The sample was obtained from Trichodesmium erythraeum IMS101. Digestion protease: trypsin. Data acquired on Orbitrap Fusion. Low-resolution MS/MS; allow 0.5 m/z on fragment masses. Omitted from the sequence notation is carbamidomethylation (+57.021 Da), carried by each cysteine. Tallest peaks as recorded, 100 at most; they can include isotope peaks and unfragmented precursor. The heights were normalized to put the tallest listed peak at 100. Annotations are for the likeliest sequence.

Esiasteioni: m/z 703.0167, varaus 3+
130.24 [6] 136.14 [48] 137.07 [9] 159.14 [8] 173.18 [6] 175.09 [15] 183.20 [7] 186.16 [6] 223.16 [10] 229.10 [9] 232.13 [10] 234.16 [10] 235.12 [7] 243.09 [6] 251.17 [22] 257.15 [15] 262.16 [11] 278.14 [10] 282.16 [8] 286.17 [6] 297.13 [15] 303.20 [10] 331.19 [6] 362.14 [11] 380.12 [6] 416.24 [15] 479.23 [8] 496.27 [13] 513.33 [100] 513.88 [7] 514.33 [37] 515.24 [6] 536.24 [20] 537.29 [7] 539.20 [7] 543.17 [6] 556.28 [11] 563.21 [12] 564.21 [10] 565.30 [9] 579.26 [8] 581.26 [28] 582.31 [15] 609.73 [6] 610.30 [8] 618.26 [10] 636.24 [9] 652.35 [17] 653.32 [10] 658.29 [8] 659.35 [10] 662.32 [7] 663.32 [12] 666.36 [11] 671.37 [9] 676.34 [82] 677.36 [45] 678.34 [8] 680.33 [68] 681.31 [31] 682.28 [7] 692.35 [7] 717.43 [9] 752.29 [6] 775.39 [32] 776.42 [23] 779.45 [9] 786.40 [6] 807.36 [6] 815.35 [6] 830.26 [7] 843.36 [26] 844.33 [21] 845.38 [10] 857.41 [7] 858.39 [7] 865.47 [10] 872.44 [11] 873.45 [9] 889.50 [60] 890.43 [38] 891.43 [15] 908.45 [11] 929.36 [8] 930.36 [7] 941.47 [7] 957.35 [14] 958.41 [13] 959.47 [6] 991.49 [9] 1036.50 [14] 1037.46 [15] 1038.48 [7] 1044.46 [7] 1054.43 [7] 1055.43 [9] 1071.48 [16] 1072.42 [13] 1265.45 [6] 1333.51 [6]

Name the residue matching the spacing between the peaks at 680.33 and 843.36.
They sit 163.03 apart, and that matches tyrosine (Y) (residue mass 163.06).

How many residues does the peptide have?
Its length is 18 residues.

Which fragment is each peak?
136.14: Y immonium, 175.09: y1, 223.16: a2, 232.13: y2, 234.16: b4++ or b2-NH3, 251.17: b2, 257.15: y5++, 286.17: y3-NH3, 303.20: y3, 362.14: b3-H2O, 380.12: b3, 416.24: y4, 479.23: b8++, 496.27: y5-NH3, 513.33: y5, 536.24: b9++, 563.21: b5-H2O, 581.26: b5, 609.73: b10++, 652.35: a6, 659.35: y6-NH3, 662.32: b6-H2O, 663.32: b6-NH3, 676.34: y6, 677.36: y6 isotope, 680.33: b6, 681.31: b6 isotope, 775.39: y7, 815.35: a7, 843.36: b7, 872.44: y8-NH3, 889.50: y8, 890.43: y8 isotope, 957.35: b8, 1036.50: y9, 1054.43: b9-NH3, 1071.48: b9, 1072.42: b9 isotope

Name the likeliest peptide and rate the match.
HLESNVYNNFNVYPLAGR
How sure: high

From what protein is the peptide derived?
Taurine dioxygenase (Tery_3110, Q10ZT1), residues 12 to 29.

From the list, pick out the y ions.
y1, y2, y3, y4, y5, y6, y7, y8 and y9.

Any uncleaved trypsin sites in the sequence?
None were missed.

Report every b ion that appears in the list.
b2, b3, b5, b6, b7, b8, b9 and b10.